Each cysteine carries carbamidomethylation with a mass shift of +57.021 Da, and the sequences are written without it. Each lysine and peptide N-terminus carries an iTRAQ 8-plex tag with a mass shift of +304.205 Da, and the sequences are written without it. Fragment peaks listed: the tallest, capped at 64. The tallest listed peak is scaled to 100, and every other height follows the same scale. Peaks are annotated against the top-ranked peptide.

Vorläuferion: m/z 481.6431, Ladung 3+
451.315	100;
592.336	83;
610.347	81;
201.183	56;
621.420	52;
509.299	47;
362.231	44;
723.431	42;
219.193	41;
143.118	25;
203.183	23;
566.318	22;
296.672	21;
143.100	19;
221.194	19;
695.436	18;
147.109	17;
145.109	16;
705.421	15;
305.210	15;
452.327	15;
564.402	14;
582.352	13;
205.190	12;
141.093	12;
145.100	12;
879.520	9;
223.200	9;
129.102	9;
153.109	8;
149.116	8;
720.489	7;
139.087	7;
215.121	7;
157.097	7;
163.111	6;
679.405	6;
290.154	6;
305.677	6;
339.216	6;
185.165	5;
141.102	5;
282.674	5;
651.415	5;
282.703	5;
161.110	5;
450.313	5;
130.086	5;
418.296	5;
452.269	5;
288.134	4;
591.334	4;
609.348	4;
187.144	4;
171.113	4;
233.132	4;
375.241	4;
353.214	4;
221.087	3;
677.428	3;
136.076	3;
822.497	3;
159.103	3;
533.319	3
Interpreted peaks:
y1+ 451.315
b3-H2O+ 592.336
b3+ 610.347
y3+ 621.420
b2+ 509.299
b1+ 362.231
b4+ 723.431
int. GL-CO 143.118
a4+ 695.436
b4-H2O+ 705.421
cleaved tag 305.210
y2+ 564.402
a3+ 582.352
b6+ 879.520
int. VG-CO 129.102
y4+ 720.489
int. VG 157.097
y2++ 282.703
int. GL 171.113
b5+ 822.497
Suggested sequence: GFTLVGLK
Certainty: 0.99
Mods: only the fixed ones; Formula: C54[13C]14H115N15[15N]2O16; Mass error: -3.0 ppm; Explained intensity: 57%; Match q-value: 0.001; Order taken from the database: none

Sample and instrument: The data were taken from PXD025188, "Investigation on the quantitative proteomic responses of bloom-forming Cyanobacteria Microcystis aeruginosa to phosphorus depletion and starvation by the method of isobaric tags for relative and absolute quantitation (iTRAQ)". The biological source of the sample is Microcystis aeruginosa. The sample: strain: FACHB-905; material: cells; medium: BG-11 with varied phosphorus; time: 7 days; mixed conditions: phosphorus 5.4 mg/L (2 replicates), 0.054 mg/L (3 replicates), 0 mg/L (3 replicates); fraction: SCX fraction 6. The protein sample was treated with trypsin for digestion. Fragmentation by HCD; spectra measured on Q Exactive HF.